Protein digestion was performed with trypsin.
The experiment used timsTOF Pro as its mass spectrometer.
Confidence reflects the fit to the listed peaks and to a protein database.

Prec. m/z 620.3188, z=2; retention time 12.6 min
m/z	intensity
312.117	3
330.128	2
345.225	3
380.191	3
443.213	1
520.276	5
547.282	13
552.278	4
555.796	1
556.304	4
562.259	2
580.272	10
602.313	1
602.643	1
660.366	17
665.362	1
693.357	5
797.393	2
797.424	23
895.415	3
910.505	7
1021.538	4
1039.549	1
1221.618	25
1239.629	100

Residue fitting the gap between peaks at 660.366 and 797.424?
The observed gap, 137.058, agrees with the residue mass of histidine (H), 137.059.

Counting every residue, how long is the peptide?
11 residues.

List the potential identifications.
EAELHISDAVR - very high, 99%

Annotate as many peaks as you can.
{"b_3-H2O": 312.12, "b_3": 330.13, "y_3": 345.23, "int. ELH": 380.19, "b_4": 443.21, "y_9^2": 520.28, "y_5": 547.28, "a_5": 552.28, "y_10^2": 555.80, "b_5-H2O": 562.26, "b_5": 580.27, "y_6": 660.37, "a_6": 665.36, "b_6": 693.36, "y_7": 797.42, "b_8": 895.42, "y_8": 910.51, "y_9-H2O": 1021.54, "y_9": 1039.55, "prec": 1239.63}

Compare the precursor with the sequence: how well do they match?
Error -2.0 ppm vs. calculated m/z 620.3200.

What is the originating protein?
Sel1 domain protein repeat-containing protein (Amuc_1976, B2UNS3), residues 206 to 216.

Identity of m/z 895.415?
m/z 895.415 is assigned as b_8, that is, the first 8 residues (EAELHISD), charge 1+.